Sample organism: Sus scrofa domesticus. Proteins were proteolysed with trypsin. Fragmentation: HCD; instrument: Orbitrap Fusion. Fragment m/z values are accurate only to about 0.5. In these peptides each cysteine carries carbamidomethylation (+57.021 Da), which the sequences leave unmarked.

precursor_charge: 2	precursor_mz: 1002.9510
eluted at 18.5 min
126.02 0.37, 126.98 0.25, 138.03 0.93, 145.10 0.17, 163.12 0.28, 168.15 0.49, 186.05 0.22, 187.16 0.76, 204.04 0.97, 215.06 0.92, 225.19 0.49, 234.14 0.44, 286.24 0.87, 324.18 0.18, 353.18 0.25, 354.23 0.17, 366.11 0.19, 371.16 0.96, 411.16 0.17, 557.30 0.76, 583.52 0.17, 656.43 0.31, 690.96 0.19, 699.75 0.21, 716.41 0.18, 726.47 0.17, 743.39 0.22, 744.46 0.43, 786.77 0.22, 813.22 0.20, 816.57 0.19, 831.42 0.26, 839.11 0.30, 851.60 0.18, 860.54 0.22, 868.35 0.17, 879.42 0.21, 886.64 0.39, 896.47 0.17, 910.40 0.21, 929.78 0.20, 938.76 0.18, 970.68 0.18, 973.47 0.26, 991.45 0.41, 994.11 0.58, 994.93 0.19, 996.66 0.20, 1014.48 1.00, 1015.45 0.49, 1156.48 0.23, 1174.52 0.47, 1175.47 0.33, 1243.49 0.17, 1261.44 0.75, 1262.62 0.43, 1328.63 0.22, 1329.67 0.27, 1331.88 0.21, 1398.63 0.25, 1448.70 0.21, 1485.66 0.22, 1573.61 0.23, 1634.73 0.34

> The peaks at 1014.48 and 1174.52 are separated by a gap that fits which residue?
The gap is 160.04, which matches cysteine (C) with carbamidomethylation, residue mass 160.03.

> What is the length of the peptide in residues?
18 residues long.

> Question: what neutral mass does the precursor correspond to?
By the relation M = (m/z − 1.00728) × 2, M is 2003.887 Da.

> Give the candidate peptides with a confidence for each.
TLAFSSHSCPTCVGEHSK
Assignment confidence: 99%
Also possible: none in contention

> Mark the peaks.
234.14 y(2); 371.16 y(3); 557.30 y(5); 656.43 y(6); 816.57 y(7); 1014.48 y(9); 1174.52 y(10); 1261.44 y(11); 1398.63 y(12); 699.75 y(12)^2+; 1485.66 y(13); 743.39 y(13)^2+; 786.77 y(14)^2+; 860.54 y(15)^2+; 215.06 b(2); 286.24 b(3); 744.46 b(7); 831.42 b(8); 991.45 b(9); 1448.70 b(13); 1634.73 b(15); 886.64 b(16)^2+; 353.18 y(3)-H2O; 1156.48 y(10)-H2O; 1243.49 y(11)-H2O; 690.96 y(12)-H2O^2+; 851.60 y(15)-H2O^2+; 726.47 b(7)-H2O; 973.47 b(9)-H2O; 187.16 a(2); 716.41 a(7); 994.11 precursor-H2O^2+; 1015.45 y(9) 13C; 1175.47 y(10) 13C; 1262.62 y(11) 13C

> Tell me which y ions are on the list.
y2, y3, y5, y6, y7, y9, y10, y11, y12, y13, y14 and y15.